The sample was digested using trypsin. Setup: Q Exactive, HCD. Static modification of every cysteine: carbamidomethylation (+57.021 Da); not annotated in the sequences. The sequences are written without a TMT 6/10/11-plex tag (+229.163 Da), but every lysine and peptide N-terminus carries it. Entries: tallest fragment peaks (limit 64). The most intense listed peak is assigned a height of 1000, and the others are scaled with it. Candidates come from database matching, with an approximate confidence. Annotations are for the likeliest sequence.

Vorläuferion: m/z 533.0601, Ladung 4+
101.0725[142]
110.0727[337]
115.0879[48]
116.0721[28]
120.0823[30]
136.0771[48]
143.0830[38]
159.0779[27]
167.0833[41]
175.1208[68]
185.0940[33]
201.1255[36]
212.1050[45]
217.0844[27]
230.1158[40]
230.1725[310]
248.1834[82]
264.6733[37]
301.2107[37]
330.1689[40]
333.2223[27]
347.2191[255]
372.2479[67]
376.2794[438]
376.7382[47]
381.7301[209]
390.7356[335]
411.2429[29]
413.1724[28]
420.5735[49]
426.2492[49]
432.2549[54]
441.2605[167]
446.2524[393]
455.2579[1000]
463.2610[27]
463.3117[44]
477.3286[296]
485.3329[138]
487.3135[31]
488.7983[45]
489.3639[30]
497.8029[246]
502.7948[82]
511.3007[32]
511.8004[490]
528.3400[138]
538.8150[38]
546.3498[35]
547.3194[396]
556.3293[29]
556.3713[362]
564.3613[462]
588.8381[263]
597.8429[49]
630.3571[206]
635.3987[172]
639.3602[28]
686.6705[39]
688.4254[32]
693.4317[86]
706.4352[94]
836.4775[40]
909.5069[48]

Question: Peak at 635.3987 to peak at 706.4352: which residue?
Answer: The residue matching the gap of 71.0365 is alanine (A), residue mass 71.0371.

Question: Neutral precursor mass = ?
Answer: 2128.211 Da = 4 × (m/z − 1.00728).

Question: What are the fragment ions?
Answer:
455.2579: b7++
511.8004: b8++
564.3613: y3
376.2794: y1
547.3194: b9++
446.2524: b7-H2O++
556.3713: b4
110.0727: imm H
390.7356: b6++
230.1725: cleaved tag
477.3286: y2
588.8381: b10-H2O++
347.2191: b5++
381.7301: b6-H2O++
635.3987: y4
101.0725: imm Q
485.3329: b3
706.4352: y5
693.4317: b5
502.7948: b8-H2O++
372.2479: b2
597.8429: b10++
909.5069: b7
115.0879: internal-AA-CO
212.1050: internal-TQ-H2O
230.1158: internal-TQ
330.1689: internal-SEI
143.0830: internal-AA
301.2107: b1
546.3498: y3-H2O
688.4254: y5-H2O
639.3602: b11-H2O++
159.0779: internal-AS
217.0844: internal-SE

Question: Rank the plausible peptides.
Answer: AALAHSEIATTQAASTK
Match confidence: 0.99

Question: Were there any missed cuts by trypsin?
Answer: There are none.